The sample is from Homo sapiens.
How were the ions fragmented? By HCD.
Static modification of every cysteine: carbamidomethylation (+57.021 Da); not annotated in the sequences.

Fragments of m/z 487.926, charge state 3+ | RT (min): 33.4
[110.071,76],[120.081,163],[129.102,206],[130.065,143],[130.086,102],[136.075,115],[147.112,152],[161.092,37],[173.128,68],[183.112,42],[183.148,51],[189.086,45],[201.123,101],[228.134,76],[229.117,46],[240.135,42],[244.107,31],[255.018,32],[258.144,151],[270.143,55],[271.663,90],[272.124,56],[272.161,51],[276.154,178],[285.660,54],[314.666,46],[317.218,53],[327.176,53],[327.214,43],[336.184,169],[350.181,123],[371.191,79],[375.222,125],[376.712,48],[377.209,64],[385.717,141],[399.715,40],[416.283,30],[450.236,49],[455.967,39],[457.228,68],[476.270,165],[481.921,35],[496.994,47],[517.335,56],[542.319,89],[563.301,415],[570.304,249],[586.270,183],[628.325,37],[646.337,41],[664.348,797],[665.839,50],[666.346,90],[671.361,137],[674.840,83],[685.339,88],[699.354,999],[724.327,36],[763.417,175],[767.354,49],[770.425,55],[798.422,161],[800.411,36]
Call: [+42.0106]-KRGWEVTSTVEK - 0.99
Molecular formula: C64H104N18O21; Theoretical neutral mass: 1460.7623 Da; Backbone bonds with an ion: 10 of 11; Species: Homo sapiens; Order taken from the database: G3-W4
Peak annotations:
y1: 147.11
y2: 276.15
y3: 375.22
y4: 476.27
y5: 563.30
y6: 664.35
y7: 763.42
y11^2: 646.34
b2: 327.21
b4^2: 285.66
b5: 699.35
b5^2: 350.18
b6: 798.42
b6^2: 399.72
b7^2: 450.24
y1-18: 129.10
y1-17: 130.09
y2-18: 258.14
a5: 671.36
a6: 770.43
p-18^3: 481.92
internal TS-28: 161.09
internal VT-28: 173.13
internal VT-18: 183.11
internal TS: 189.09
internal VT: 201.12
internal EV: 229.12
internal GW: 244.11